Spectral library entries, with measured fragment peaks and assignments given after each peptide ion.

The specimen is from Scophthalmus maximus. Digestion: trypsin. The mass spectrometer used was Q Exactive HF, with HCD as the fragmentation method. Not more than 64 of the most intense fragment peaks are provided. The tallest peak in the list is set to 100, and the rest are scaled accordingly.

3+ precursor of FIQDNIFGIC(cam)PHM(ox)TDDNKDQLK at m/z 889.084
120.081 50 Imm-F
129.102 7 y1-H2O
133.043 5 Imm-C(cam)
233.165 98 a2
244.093 17 internal QD
261.159 26 b2
341.110 7
358.136 14 internal QDN
388.256 9 y3
389.218 13 b3
426.200 13
454.190 10
471.220 11 internal IQDN
490.233 5 internal DNIF
503.284 8 y4
504.240 8 b4
573.267 7
601.260 16 b5-NH3
618.288 16 b5
680.813 17 y11++
686.356 10
697.335 8 y12-CH4SO++
714.346 11 b6-NH3
729.337 28 y12++
731.373 18 b6
745.420 13 y6
775.034 5
777.360 10 y13-CH4SO++
796.368 14
800.356 6 y13-H2O++
800.847 6 y13-NH3++
807.377 5
809.353 28 y13++
860.450 8 y7
861.437 6
862.409 18 y15-CH4SO++
865.895 8 y14++
872.417 5
883.422 6
894.408 56 y15++
935.941 32 y16-CH4SO++
958.932 6 y16-H2O++
959.432 13 y16-NH3++
967.941 100 y16++
992.485 7 y17-CH4SO++
992.970 7
1024.485 20 y17++
1049.501 12 y18-CH4SO++
1073.504 6
1076.520 9 y9
1081.509 20 y18++
1107.021 14 y19-CH4SO++
1130.508 10
1139.017 35 y19++
1162.536 10
1171.052 9 y20-CH4SO++
1185.539 5
1194.043 7 y20-H2O++
1194.540 28
1203.045 21 y20++
1223.568 7 y10
1393.677 5 y12-CH4SO
1457.663 15 y12
1617.711 5 y13
Estimated confidence: 99%

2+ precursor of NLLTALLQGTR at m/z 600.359
110.071 2
120.081 6
129.102 2
136.076 5
141.102 2
147.113 2
155.118 5
159.093 2
175.119 6 y1
183.113 9
185.164 2
187.144 4 internal LT-CO
197.129 2 internal LT-H2O
199.180 3 internal LL-CO
200.139 78 a2
201.122 3
215.139 6 internal LT
225.960 2
227.176 2 internal LL
228.105 2
228.134 44 b2
268.166 2 internal LTA-H2O
276.166 1 y2
282.182 4
286.175 2 internal LTA
296.196 1
313.224 2 a3
323.208 3 b3-H2O
324.192 3 b3-NH3
328.222 1 internal LLT
333.187 9 y3
341.218 26 b3
381.250 1
382.208 3
424.258 4 b4-H2O
425.239 1 b4-NH3
442.272 4
444.222 2 y4-NH3
461.246 12 y4
477.789 4 y9-H2O++
478.284 2 y9-NH3++
495.290 5 b5-H2O
496.281 2 b5-NH3
513.300 3 b5
523.267 1
534.330 2 y10-H2O++
539.318 2
548.327 3
574.331 23 y5
582.353 1
591.351 3 prec-H2O++
626.393 3 b6
687.416 25 y6
758.452 40 y7
815.476 2
841.485 2 y8-H2O
842.477 2 y8-NH3
859.499 100 y8
859.716 2
869.489 2
954.564 6
972.584 67 y9
973.842 2
1095.648 5
Estimated confidence: 99%

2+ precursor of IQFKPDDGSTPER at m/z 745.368
120.081 2 Imm-F
129.102 24
129.114 1 Imm-R
131.118 6
136.076 2
147.113 2
175.119 7 y1
225.122 5 b2-NH3
225.966 2
234.146 1
242.150 34 b2
248.139 1 internal QF-CO
276.135 2 internal QF
276.171 30 internal FK
280.130 5
308.124 2
384.188 2 y3-NH3
386.218 2
387.206 1
389.219 10 b3
401.215 3 y3
404.200 1
437.167 2
487.213 4 y9++
500.284 1 b4-NH3
517.310 2 b4
551.262 11 y10++
574.640 1
574.978 1
615.289 4
624.795 12 y11++
646.315 13 y6
679.820 4 y12-H2O++
680.315 8 y12-NH3++
680.807 3
688.827 8 y12++
701.366 1
712.846 2
713.333 1
714.373 1
727.384 3
727.853 3
728.358 4
729.393 2 b6
736.350 5
761.346 8 y7
831.406 2
844.420 3 b7
861.457 2
876.375 3 y8
890.356 2
929.399 1
955.414 1 y9-H2O
973.422 100 y9
974.682 1
1040.424 1
1053.416 2
1054.433 2
1089.522 1 b10
1101.518 11 y10
1111.455 2
1182.443 3
1248.589 23 y11
1315.611 1 b12
Estimated confidence: 99%